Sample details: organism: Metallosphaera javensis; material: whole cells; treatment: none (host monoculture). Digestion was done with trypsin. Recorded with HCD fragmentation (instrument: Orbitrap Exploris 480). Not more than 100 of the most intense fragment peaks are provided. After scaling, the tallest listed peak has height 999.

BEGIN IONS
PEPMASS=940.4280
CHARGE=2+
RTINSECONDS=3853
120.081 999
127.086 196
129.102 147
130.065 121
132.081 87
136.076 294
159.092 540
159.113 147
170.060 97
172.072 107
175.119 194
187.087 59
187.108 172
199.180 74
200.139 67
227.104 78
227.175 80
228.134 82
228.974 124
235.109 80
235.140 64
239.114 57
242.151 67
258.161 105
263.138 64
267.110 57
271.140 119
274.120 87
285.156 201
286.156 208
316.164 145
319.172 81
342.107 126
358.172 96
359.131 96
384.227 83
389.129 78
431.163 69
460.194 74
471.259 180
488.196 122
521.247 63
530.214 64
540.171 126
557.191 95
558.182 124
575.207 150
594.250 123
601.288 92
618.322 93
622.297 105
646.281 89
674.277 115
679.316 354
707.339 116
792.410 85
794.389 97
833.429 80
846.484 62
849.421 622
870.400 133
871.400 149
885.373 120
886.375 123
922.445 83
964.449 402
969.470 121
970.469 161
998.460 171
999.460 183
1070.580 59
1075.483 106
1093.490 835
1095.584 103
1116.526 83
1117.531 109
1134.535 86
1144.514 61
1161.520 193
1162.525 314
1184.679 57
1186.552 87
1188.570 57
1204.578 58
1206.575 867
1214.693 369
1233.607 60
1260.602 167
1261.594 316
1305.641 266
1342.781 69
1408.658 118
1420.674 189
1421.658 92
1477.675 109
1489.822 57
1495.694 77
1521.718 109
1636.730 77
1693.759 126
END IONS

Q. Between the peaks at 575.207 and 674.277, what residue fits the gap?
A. The step is 99.070; valine (V) has residue mass 99.068 and matches it.

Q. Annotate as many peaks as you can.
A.
175.119  y1 +R
319.172  y3 +GS
521.247  y4 +W[Oxidation]
622.297  y5 +T
679.316  y6 +G
849.421  y8 +GI
964.449  y9 +D
1093.490  y10 +E
1206.575  y11 +I
1305.641  y12 +V
1420.674  y13 +D
1521.718  y14 +T
1636.730  y15 +D
1693.759  y16 +G
359.131  b3 +WGD
575.207  b5 +TD
674.277  b6 +V
1075.483  y10-18
1188.570  y11-18
646.281  a6
228.134  int. GIG
389.129  int. GDTD
159.092  Imm-W

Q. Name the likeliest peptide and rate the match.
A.
- WGDTDVIEDGIGTW[Oxidation]GSR (confidence 90%)

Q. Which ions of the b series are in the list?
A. b3, b5 and b6.

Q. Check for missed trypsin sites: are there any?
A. Missed cleavages: none.

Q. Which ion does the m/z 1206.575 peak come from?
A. Peak m/z 1206.575 -> y11: the last 11 residues (IEDGIGTWGSR), charge 1+.

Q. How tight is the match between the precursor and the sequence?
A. By calculation the m/z is 940.4265, which means an error of +1.6 ppm.